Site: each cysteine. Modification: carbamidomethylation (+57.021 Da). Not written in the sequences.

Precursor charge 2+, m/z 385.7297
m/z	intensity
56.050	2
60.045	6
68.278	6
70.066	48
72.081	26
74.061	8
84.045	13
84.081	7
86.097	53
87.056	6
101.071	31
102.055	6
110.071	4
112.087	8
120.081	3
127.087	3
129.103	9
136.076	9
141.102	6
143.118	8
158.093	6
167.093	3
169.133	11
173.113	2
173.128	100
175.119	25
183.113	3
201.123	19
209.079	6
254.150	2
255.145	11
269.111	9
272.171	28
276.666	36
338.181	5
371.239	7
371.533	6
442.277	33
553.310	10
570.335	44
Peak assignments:
60.045: a1
70.066: Imm-P
72.081: Imm-V
84.045: Imm-Q-17
86.097: Imm-L/I
101.071: Imm-Q
112.087: Imm-R-17
158.093: y1-17
173.128: a2
175.119: y1
183.113: b2-18
201.123: b2
255.145: y2-17
272.171: y2
371.239: y3
442.277: y4
553.310: y5-17
570.335: y5
Potential peptides:
* SLQAVPR (99%)
Mods: none
Elemental formula: C33H59N11O10
Error: +0.3 ppm
Share of listed intensity explained: 75%
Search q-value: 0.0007
Protein: Plakophilin-3 (PKP3, Q9Y446)
Position in protein: 359-365
Protein's organism: Homo sapiens
Neutral mass: 769.445 Da
Order not fixed by the main ion series: S1-L2

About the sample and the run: The sample was taken from Homo sapiens. Proteins were subjected to digestion with trypsin. Mass spectrometer: Q Exactive. Fragmentation method: HCD.